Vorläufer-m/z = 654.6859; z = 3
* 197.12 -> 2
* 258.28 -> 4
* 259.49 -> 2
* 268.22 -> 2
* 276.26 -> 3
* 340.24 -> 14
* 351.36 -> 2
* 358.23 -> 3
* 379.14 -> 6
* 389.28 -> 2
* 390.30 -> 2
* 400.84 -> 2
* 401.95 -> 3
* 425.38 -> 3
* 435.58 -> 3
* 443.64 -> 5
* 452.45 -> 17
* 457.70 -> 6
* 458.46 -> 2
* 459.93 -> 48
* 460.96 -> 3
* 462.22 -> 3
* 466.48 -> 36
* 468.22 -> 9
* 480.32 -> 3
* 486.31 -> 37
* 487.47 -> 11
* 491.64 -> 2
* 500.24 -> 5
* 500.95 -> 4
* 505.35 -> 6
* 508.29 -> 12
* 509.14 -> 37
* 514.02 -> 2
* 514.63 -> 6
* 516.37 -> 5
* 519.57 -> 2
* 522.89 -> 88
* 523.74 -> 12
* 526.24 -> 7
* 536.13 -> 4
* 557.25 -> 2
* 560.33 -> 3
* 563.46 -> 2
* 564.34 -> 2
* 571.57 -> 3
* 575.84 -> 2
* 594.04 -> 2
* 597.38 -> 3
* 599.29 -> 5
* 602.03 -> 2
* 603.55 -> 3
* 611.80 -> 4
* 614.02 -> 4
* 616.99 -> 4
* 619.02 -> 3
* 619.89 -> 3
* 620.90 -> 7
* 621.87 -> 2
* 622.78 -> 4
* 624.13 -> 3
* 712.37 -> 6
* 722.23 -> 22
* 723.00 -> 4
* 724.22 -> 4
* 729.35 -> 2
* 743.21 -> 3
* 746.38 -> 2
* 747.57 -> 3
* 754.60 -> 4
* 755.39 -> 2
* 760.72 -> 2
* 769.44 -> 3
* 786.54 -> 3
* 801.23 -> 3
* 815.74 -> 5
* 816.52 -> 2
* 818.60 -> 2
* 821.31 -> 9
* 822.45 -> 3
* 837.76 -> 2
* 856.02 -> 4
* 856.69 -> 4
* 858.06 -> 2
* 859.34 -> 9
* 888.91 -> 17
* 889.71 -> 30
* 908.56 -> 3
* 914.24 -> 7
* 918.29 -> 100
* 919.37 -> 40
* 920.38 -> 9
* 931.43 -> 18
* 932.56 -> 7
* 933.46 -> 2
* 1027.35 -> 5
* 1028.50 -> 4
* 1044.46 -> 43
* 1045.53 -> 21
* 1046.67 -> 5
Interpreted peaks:
| m/z | ion |
|---|---|
| 459.93 | y8++ |
| 466.48 | b7++ |
| 522.89 | b8++ |
| 536.13 | y4-H2O |
| 560.33 | b4 |
| 722.23 | y6 |
| 821.31 | y7 |
| 822.45 | y7 iso1 |
| 888.91 | y15++ |
| 918.29 | y8 |
| 919.37 | y8 iso1 |
| 931.43 | b7 |
| 932.56 | b7 iso1 |
| 1044.46 | b8 |
| 1045.53 | b8 iso1 |
Putative peptide: [Carbamidomethyl]-KFAREEIIPVAPEYDK - fair / K[Carbamidomethyl]FAREEIIPVAPEYDK - speculative

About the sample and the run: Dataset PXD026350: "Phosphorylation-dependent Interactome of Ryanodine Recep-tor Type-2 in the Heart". Sample: Mus musculus. The study maps proteins that bind the cardiac ryanodine receptor RyR2 in mouse ventricles and asks how phosphorylation at serine 2814 changes these interactions. Wild-type ventricular lysates were pulled down with anti-RyR2 antibody, IgG isotype control or beads only. Parallel anti-RyR2 pull-downs were done from wild-type, S2814A (non-phosphorylatable) and S2814D (phosphomimetic) knock-in mice. Sample conditions: material: heart ventricle lysate. The protease used was trypsin. Tandem mass spectra were obtained on LTQ Orbitrap Discovery by means of CID fragmentation. Low-resolution MS/MS; allow 0.5 m/z on fragment masses.